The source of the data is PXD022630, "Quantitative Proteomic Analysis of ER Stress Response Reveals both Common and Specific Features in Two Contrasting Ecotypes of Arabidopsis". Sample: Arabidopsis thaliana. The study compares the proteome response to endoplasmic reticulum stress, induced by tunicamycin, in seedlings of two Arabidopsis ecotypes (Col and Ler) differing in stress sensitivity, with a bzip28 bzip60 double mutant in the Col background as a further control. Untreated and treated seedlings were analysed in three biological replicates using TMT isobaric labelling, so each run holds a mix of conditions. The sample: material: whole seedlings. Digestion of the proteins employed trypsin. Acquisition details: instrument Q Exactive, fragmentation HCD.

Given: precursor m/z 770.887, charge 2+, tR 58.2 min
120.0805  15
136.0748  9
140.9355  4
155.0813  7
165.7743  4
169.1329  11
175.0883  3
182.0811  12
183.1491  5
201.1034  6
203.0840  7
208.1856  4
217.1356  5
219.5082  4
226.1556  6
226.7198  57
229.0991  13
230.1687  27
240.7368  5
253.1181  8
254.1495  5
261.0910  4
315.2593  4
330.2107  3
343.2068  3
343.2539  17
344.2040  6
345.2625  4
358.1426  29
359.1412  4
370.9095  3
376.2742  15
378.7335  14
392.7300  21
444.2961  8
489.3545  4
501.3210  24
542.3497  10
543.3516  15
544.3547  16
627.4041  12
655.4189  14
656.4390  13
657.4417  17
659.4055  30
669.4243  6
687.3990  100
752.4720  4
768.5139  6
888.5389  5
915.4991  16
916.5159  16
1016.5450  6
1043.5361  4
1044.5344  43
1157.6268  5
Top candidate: (+229.16)-ITGWPMELMAY (0.99)
Modifications: a TMT 6/10/11-plex tag on the N-terminus
Molecular formula: C69[13C]4H110N13[15N]O18S2
Calculated mass: 1539.7668 Da
Intensity explained: 50%
Annotation: 182.0811: y1 | 253.1181: y2 | 343.2539: b1 | 444.2961: b2 | 501.3210: b3 | 687.3990: b4 | 915.4991: b6 | 1044.5344: b7 | 1157.6268: b8 | 315.2593: a1 | 659.4055: a4 | 1016.5450: a7 | 358.1426: PME internal | 136.0748: imm(Y) | 230.1687: tag ion | 359.1412: PME internal iso1 | 916.5159: b6 iso1